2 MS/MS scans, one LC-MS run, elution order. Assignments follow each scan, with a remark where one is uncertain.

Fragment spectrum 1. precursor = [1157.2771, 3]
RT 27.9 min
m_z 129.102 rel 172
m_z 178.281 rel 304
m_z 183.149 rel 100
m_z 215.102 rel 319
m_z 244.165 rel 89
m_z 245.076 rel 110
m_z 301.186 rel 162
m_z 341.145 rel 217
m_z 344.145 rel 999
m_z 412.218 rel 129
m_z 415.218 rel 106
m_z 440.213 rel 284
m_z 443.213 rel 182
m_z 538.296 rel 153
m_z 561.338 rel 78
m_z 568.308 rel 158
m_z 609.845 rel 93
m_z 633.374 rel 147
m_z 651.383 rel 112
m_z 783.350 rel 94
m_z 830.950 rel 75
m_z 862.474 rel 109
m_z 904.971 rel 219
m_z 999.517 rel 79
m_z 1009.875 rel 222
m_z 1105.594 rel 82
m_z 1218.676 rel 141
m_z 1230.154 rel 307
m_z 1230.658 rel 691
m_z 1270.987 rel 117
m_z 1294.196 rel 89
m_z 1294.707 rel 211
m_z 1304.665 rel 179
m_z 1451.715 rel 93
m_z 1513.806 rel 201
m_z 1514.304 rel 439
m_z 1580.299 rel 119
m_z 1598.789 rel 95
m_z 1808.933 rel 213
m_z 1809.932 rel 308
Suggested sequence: VDEVPDGAVKPPTNKLPIFFFGTHETAFLGPK at M+1 (prob. 80%); or VDEVPDGAVKPPTN(deam)KLPIFFFGTHETAFLGPK (prob. 10%)
Either deamidation, or the instrument picked a heavier isotope.
Observed mass: 3468.809 Da (M+1 peak)
Interpreted peaks, assuming the first: 244.165: y2 | 301.186: y3 | 561.338: y5 | 999.517: y9 | 1304.665: y12 | 1451.715: y13 | 1598.789: y14 | 1808.933: y16 | 904.971: y16++ | 1230.154: y22++ | 1294.196: y23++ | 1513.806: y28++ | 215.102: b2 | 344.145: b3 | 443.213: b4 | 783.350: b8 | 830.950: b16++ | 129.102: y1-H2O | 415.218: a4 | 245.076: internal DE | 341.145: internal PDGA | 440.213: internal PDGAV | 538.296: internal PPTNK | 568.308: internal PDGAVK | 651.383: internal PPTNKL | 1230.658: y22++ 13C | 1294.707: y23++ 13C | 1514.304: y28++ 13C | 1809.932: y16 13C

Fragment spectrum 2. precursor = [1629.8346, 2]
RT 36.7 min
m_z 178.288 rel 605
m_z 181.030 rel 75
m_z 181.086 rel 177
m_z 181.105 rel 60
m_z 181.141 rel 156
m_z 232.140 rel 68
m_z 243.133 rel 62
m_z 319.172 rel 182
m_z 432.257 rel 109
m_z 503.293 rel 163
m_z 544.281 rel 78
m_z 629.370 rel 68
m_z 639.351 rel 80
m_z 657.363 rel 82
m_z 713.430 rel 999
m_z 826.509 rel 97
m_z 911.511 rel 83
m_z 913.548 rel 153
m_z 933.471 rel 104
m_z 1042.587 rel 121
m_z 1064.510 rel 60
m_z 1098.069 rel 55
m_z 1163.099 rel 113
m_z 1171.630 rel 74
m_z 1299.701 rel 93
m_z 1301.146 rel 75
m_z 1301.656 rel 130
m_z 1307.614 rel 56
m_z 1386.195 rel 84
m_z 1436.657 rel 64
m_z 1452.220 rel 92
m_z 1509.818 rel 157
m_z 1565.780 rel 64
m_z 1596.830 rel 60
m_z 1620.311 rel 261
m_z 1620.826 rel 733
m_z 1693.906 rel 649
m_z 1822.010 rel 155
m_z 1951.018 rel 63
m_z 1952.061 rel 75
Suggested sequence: ELLMGIFEMGWEKPSPIQEESIPIALSGR at M+1 (prob. 99%)
Modifications: none
Matched intensity: 78%
Cleavages seen: 20 of 28
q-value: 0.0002
Observed mass: 3257.655 Da (M+1 peak)
Interpreted peaks: 232.140: y2 | 319.172: y3 | 432.257: y4 | 503.293: y5 | 713.430: y7 | 826.509: y8 | 913.548: y9 | 1042.587: y10 | 1171.630: y11 | 1299.701: y12 | 1509.818: y14 | 1693.906: y16 | 1822.010: y17 | 911.511: y17++ | 1163.099: y21++ | 1301.146: y23++ | 1386.195: y25++ | 243.133: b2 | 544.281: b5 | 657.363: b6 | 933.471: b8 | 1064.510: b9 | 1307.614: b11 | 1436.657: b12 | 639.351: b6-H2O | 629.370: a6 | 1620.311: prec-H2O++ | 1620.826: prec-NH3++ | 1301.656: y23++ 13C

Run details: Sample species: Mus musculus. The study asks how the NMD endonuclease SMG6 acts in male germ cells and whether it links to the chromatoid body and the piRNA pathway. Testis lysates from adult mice were immunoprecipitated with anti-SMG6, anti-SMG7 or rabbit IgG control, and the bound proteins were identified by mass spectrometry. Sample conditions: material: chromatoid body from testis; genotype: Smg6 germ-cell conditional knockout (Ngn3-Cre); extract: DDX4 immunoprecipitation (chromatoid body isolation). Protease for the digest: trypsin. Instrument: LTQ Orbitrap Elite (fragmentation by HCD).